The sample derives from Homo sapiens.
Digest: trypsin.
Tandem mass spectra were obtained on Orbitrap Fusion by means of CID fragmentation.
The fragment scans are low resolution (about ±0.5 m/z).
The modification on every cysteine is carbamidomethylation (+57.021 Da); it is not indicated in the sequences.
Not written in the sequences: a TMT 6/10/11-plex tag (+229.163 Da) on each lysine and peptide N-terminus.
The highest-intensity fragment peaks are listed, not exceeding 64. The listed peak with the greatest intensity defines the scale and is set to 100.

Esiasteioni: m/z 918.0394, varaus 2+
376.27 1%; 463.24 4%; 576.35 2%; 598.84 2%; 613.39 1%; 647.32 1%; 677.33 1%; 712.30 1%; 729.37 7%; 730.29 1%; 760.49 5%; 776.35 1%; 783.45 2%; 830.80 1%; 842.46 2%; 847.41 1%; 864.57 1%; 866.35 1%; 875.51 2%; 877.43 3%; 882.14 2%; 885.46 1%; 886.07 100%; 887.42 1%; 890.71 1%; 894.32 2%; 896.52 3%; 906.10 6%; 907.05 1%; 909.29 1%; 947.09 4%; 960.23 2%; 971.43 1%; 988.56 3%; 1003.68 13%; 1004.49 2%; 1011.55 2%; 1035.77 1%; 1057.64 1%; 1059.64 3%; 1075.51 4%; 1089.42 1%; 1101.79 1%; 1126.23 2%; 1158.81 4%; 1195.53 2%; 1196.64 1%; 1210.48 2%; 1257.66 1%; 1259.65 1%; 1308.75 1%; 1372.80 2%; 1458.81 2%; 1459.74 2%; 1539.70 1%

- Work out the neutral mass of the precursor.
  1834.064 Da; that is (m/z − 1.00728) times 2.

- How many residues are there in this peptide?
  Number of residues: 13.

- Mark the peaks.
  760.49 (y5), 875.51 (y6 +D), 988.56 (y7 +L), 1059.64 (y8 +A), 1158.81 (y9 +V), 1075.51 (b8), 1372.80 (b11 +LAI)

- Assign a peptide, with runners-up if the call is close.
  1. M(+15.99)NSVVALDLAISK	0.99

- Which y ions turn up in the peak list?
  y5, y6, y7, y8 and y9.

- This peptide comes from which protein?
  Nidogen-1 (NID1, P14543), residues 1170 to 1182.